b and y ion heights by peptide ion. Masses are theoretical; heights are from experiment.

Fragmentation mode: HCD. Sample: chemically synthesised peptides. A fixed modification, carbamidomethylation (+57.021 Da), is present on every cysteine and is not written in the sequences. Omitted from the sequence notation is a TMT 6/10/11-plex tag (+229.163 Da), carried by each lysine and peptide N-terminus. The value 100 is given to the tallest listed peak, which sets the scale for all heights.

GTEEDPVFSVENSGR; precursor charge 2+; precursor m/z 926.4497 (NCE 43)
175.12  30 y1
232.14  12 y2
287.19  24 b1
319.17  14 y3
388.24  22 b2
433.22  31 y4
517.28  32 b3
562.26  6 y5
646.32  23 b4
661.33  5 y6
748.36  7 y7
761.35  100 b5
858.40  9 b6
895.43  6 y8
957.47  12 b7
994.50  2 y9
1091.55  48 y10
1104.54  2 b8
1191.57  1 b9
1206.57  1 y11

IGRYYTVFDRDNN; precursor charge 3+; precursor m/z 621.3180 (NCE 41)
247.10  8 y2
278.69  48 b3^2
343.25  32 b1
360.22  8 b4^2
400.28  18 b2
441.76  11 b5^2
492.28  32 b6^2
518.23  100 y4
541.81  34 b7^2
615.35  18 b8^2
633.26  42 y5
672.86  53 b9^2
780.33  65 y6
879.40  23 y7
980.44  21 y8
983.55  6 b6
1082.62  5 b7
1143.51  6 y9
1306.57  8 y10

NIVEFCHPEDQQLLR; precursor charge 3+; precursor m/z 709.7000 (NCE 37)
175.12  21 y1
288.20  4 y2
344.21  16 b1
401.29  4 y3
457.30  31 b2
499.77  12 y8^2
529.35  4 y4
556.37  30 b3
565.29  2 b7^2
568.30  4 y9^2
657.40  39 y5
678.33  2 b9^2
685.41  71 b4
735.85  5 b10^2
772.43  19 y6
786.37  2 y12^2
799.88  4 b11^2
832.48  39 b5
863.91  2 b12^2
901.47  32 y7
992.51  28 b6
998.53  100 y8
1129.57  4 b7
1135.59  10 y9
1295.62  3 y10
1442.68  2 y11

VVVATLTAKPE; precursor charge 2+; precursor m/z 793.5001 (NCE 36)
245.11  9 y2
329.24  75 b1
428.31  75 b2
527.38  52 b3
598.41  35 b4
602.37  21 y3
671.45  100 b9^2
673.41  15 y4
699.46  28 b5
774.46  24 y5
812.54  18 b6
887.54  12 y6
913.59  15 b7
984.63  7 b8
988.59  17 y7
1059.62  18 y8
1158.69  13 y9
1257.76  13 y10

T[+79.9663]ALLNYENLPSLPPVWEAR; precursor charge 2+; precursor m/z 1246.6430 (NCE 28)
175.12  8 y1
246.16  9 y2
375.20  5 y3
411.18  25 b1
482.22  6 b2
561.28  5 y4
595.31  16 b3
708.39  15 b4
757.40  6 y6
822.43  9 b5
854.45  100 y7
967.54  7 y8
985.50  5 b6
1114.54  8 b7
1151.62  61 y10
1264.70  10 y11
1341.67  30 b9
1378.75  8 y12
1507.79  10 y13
1638.83  16 b12
1670.85  6 y14
1784.90  7 y15
1897.98  7 y16